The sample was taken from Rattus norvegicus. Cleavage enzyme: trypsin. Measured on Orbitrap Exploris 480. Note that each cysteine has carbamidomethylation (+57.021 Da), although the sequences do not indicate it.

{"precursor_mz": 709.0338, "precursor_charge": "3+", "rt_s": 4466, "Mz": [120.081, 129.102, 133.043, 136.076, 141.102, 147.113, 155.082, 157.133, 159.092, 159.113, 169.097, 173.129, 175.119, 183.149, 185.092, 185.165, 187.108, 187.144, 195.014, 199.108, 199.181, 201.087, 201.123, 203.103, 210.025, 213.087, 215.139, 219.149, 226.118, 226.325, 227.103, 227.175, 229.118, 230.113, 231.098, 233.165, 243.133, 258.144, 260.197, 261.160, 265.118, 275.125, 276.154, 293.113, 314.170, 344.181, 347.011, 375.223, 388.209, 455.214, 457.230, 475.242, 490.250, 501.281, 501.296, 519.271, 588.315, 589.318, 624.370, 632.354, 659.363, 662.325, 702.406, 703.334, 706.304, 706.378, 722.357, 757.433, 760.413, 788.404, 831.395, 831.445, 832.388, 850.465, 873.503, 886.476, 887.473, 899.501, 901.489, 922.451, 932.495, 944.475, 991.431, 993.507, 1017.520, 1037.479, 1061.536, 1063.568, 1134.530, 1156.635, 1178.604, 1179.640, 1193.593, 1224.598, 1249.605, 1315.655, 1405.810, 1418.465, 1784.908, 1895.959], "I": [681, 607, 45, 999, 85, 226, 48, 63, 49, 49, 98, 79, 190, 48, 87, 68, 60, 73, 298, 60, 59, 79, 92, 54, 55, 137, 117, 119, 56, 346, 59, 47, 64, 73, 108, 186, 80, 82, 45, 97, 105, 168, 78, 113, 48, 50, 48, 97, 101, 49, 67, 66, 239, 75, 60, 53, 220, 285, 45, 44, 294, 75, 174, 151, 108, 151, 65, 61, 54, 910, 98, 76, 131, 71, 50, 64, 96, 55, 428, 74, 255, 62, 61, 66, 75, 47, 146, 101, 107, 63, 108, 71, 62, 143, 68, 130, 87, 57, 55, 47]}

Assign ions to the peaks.
147.113 is y1, 276.154 is y2, 375.223 is y3, 490.250 is y4, 589.318 is y5, 702.406 is y6, 831.445 is y7, 932.495 is y8, 1061.536 is y9, 1224.598 is y10, 275.125 is b2, 388.209 is b3, 475.242 is b4, 659.363 is b6, 788.404 is b7, 901.489 is b8, 1193.593 is b10, 129.102 is y1-H2O, 258.144 is y2-H2O, 457.230 is b4-H2O, 229.118 is b4-H2O^2, 703.334 is b12-H2O^2, 760.413 is a7, 173.129 is internal IS-CO, 201.087 is internal AE, 201.123 is internal IS, 203.103 is internal ET-CO, 213.087 is internal ET-H2O, 215.139 is internal EI-CO, 231.098 is internal ET, 243.133 is internal EI, 265.118 is internal YE-CO, 293.113 is internal YE, 314.170 is internal IAE, 344.181 is internal TEL, 136.076 is Y immonium

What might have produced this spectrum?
{"HHISIAEIYETELVDVEK": "almost certain"}

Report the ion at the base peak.
The peak at m/z 136.076 comes from Y immonium, that is, the immonium ion of tyrosine.

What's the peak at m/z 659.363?
Identity of m/z 659.363: b6 - the first 6 residues (HHISIA), charge 1+.